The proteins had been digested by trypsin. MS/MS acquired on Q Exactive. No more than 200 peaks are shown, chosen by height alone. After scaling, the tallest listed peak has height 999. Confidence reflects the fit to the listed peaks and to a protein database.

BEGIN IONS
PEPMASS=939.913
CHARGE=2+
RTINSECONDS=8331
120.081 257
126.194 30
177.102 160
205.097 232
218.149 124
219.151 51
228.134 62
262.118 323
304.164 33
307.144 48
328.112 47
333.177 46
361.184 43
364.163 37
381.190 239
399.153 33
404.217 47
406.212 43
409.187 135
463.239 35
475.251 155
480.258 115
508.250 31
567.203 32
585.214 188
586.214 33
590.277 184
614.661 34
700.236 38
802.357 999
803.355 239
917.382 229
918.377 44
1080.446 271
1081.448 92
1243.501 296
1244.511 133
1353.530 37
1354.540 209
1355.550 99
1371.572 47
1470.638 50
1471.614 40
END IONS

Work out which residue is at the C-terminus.
Lysine [K].

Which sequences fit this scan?
GFGFVQYYDPDDAADAK 0.99

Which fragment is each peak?
y2 at 218.15 | y3 at 333.18 | y4 at 404.22 | y5 at 475.25 | y6 at 590.28 | y8 at 802.36 | y9 at 917.38 | y10 at 1080.45 | y11 at 1243.50 | y12 at 1371.57 | y13 at 1470.64 | b2 at 205.10 | b3 at 262.12 | b4 at 409.19 | b5 at 508.25 | y12-NH3 at 1354.54 | a2 at 177.10 | a4 at 381.19 | a5 at 480.26 | int. VQ at 228.13 | int. GFV at 304.16 | int. DPD at 328.11 | int. PDDA at 399.15 | int. PDDAAD at 585.21 | Imm-F at 120.08 | int. PDDAAD isotope at 586.21 | y8 isotope at 803.36 | y10 isotope at 1081.45 | y11 isotope at 1244.51 | y12-NH3 isotope at 1355.55